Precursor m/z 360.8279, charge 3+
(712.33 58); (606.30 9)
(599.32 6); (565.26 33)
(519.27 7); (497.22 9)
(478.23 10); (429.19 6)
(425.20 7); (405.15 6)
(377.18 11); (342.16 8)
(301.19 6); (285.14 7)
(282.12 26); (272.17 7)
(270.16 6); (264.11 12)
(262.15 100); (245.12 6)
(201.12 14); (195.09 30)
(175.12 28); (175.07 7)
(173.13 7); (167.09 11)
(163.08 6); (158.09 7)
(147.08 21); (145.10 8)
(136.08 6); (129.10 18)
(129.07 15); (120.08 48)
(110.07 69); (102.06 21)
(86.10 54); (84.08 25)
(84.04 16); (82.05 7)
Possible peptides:
1. SSGHFSTDSR | 0.99
Mods: none
Molecular formula: C43H65N15O18
Precursor mass error: -1.2 ppm
Bonds covered: 9 of 9
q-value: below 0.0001
From protein: Cell division control protein 53 (CDC53, Q12018)
Location: 65-74
Taxon: Saccharomyces cerevisiae
Neutral mass: 1079.462 Da
Order taken from the database: none
Peak assignments:
  110.07 Imm-H
  120.08 Imm-F
  147.08 a2
  158.09 y1-NH3
  167.09 internal GH-CO
  175.07 b2
  175.12 y1
  195.09 internal GH
  245.12 y2-NH3
  262.15 y2
  264.11 internal SGH-H2O
  282.12 internal SGH
  285.14 internal HF
  342.16 internal GHF
  377.18 y3
  425.20 y7²⁺
  429.19 internal SGHF
  478.23 y4
  497.22 y9²⁺
  565.26 y5
  712.33 y6

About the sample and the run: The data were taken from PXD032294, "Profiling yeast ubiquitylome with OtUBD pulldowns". Taxonomy: Saccharomyces cerevisiae. Conditions of this sample: material: whole cell lysate, affinity pulldown eluate; medium: YPD; time: mid-exponential phase. Proteins were subjected to digestion with trypsin. The instrument used was Q Exactive.